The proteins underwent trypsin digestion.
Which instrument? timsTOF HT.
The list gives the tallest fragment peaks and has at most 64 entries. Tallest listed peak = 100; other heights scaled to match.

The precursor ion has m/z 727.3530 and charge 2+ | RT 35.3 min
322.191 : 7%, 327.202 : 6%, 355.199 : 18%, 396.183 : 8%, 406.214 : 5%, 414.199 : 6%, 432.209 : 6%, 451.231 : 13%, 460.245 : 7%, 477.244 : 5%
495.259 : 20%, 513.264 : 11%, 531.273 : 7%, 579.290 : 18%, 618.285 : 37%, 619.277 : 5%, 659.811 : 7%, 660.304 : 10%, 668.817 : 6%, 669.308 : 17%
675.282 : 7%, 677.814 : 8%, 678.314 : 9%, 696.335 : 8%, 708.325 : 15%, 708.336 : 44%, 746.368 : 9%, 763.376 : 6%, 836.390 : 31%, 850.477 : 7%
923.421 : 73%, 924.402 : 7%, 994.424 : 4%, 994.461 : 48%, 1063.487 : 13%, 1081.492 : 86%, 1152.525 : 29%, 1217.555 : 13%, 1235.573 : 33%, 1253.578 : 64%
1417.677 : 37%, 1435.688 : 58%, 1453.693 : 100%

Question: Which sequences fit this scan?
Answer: VTTASASQEQEFR
Match confidence: 0.99

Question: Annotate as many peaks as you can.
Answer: 1453.693 is parent, 1081.492 is y9, 923.421 is y7, 1253.578 is y11, 994.461 is y8, 708.336 is y5, 618.285 is y11-H2O(2+), 1235.573 is y11-H2O, 836.390 is y6, 1152.525 is y10, 355.199 is b4-H2O, 579.290 is y4, 669.308 is y12-NH3(2+), 451.231 is y3, 1063.487 is y9-H2O, 513.264 is b6-H2O, 746.368 is b8, 678.314 is y12(2+) isotope, 677.814 is y12(2+), 531.273 is b6, 322.191 is y2, 460.245 is b5, 668.817 is y12-H2O(2+)